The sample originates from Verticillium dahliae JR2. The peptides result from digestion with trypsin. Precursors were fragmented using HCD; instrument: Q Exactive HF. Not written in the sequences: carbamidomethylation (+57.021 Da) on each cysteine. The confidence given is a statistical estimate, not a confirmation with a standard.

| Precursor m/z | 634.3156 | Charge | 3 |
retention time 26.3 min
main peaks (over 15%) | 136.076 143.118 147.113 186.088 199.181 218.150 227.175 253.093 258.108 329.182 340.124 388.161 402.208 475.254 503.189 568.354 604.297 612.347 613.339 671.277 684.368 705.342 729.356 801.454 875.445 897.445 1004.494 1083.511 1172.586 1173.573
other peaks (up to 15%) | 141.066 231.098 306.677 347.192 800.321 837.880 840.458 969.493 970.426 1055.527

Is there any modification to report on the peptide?
No.

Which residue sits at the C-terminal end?
Lysine, symbol K.

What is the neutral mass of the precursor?
The neutral mass is 1899.925 Da, from (m/z − 1.00728) × 3.

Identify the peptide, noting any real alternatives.
LIYSHDPAEGLTEQEAK - 99%

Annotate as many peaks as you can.
y_1	147.113
y_2	218.150
y_3	347.192
y_4	475.254
y_5	604.297
y_6	705.342
y_8	875.445
y_9	1004.494
y_11	1172.586
y_15++	837.880
b_2	227.175
b_6	729.356
b_8	897.445
b_10	1083.511
y_3-H2O	329.182
a_2	199.181
internal TE	231.098
internal HD	253.093
internal EQ	258.108
internal SHD	340.124
internal YSH	388.161
internal YSHD	503.189
immonium Y	136.076

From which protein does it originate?
Beta-hexosaminidase (BJF96_g4710, A0A2J8DRV9), residues 478 to 494.